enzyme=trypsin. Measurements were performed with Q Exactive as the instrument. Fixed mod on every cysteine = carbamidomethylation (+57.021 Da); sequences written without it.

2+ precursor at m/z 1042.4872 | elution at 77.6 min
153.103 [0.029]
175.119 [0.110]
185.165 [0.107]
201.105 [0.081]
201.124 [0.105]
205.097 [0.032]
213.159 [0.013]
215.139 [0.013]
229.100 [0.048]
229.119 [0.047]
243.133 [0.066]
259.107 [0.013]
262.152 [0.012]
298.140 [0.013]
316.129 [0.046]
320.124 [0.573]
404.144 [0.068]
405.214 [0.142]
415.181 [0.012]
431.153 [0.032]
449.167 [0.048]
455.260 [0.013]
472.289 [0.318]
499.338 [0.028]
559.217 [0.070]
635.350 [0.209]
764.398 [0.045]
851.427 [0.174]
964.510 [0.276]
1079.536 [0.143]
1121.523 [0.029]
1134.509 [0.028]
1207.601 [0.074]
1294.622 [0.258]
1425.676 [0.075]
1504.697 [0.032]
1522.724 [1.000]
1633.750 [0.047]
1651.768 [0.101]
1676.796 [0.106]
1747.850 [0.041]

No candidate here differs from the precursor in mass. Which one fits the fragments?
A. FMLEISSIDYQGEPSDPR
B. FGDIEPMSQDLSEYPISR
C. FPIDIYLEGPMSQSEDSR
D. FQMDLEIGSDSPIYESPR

B. Totals of matched b and y ions: 1 for A, 15 for B, 2 for C and 2 for D.

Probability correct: 0.99
Ion assignments: 175.119 y(1); 201.105 int PM-CO; 201.124 int LS; 205.097 b(2); 215.139 int IE-CO; 229.100 int PM; 229.119 int DI; 243.133 int IE; 262.152 y(2); 320.124 b(3); 415.181 int GDIE; 455.260 y(4)-NH3; 472.289 y(4); 559.217 int PMSQD; 635.350 y(5); 764.398 y(6); 851.427 y(7); 964.510 y(8); 1079.536 y(9); 1207.601 y(10); 1294.622 y(11); 1425.676 y(12); 1504.697 y(13)-H2O; 1522.724 y(13); 1633.750 y(14)-H2O; 1651.768 y(14)